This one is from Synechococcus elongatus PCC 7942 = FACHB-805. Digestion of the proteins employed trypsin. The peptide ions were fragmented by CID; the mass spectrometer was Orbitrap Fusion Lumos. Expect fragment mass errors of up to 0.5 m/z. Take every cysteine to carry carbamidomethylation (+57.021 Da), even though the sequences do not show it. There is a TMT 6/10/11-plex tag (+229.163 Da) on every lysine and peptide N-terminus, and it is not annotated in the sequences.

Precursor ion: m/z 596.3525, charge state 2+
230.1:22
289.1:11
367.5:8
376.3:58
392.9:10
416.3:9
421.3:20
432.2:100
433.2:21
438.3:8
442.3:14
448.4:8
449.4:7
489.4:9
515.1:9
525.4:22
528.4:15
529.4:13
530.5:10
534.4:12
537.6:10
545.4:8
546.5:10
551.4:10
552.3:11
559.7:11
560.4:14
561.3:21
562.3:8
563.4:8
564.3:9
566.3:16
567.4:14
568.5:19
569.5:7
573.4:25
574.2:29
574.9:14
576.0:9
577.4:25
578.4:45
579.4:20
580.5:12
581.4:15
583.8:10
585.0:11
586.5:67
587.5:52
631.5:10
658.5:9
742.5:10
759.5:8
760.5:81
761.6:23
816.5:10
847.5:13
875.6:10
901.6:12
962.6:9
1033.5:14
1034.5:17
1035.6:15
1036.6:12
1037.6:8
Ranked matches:
1) SN[Deamidated]EAALK (0.99)
Chemical formula: C46[13C]8H92N10[15N]2O17
Calculated mass: 1190.6912 Da
Mass error: -0.7 ppm
Bonds covered: 6 of 6
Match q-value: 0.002
Source protein: NAD(P)H-quinone oxidoreductase subunit 2 (ndhB, P29801)
Species: Synechococcus elongatus
Neutral mass: 1190.690 Da
Identified fragments: 376.3 (y1) | 489.4 (y2) | 560.4 (y3) | 631.5 (y4) | 760.5 (y5) | 875.6 (y6) | 438.3 (y6 2+) | 432.2 (b2) | 561.3 (b3) | 816.5 (b6) | 742.5 (y5-H2O) | 289.1 (a1) | 433.2 (b2 M+1) | 562.3 (b3 M+1) | 761.6 (y5 M+1)